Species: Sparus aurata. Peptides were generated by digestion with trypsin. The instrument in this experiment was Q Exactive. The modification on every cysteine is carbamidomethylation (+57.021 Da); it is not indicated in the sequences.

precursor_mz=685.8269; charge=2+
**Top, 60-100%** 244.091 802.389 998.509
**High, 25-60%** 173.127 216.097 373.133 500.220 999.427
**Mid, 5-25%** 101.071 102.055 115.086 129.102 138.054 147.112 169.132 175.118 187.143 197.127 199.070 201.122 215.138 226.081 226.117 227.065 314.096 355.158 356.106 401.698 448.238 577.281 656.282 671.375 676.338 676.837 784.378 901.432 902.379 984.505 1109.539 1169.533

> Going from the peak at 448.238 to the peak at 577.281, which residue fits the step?
The spacing of 129.043 matches glutamate (E), whose residue mass is 129.043.

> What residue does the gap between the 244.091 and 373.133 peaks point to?
With a residue mass of 129.043, glutamate (E) matches the gap of 129.042.

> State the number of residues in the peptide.
12 amino acid residues.

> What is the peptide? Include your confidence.
NEEPVPQETAEK, probability 0.99

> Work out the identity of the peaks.
y1 +K (147.112) | y4 +TAE (448.238) | y5 +E (577.281) | y7 +PQ (802.389) | y7^2+ (401.698) | y9 +PV (998.509) | b2 +NE (244.091) | b3 +E (373.133) | y1-H2O (129.102) | y7-H2O (784.378) | y10-H2O (1109.539) | b2-H2O (226.081) | b2-NH3 (227.065) | b3-NH3 (356.106) | a2 (216.097) | PV-CO internal (169.132) | PV internal (197.127) | PQ internal (226.117) | PQE internal (355.158) | PQETAE internal (656.282) | imm(Q) (101.071) | imm(E) (102.055)

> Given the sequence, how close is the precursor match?
Theory gives m/z 685.8253; the error is then +2.3 ppm.

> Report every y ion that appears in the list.
y1, y4, y5, y7 and y9.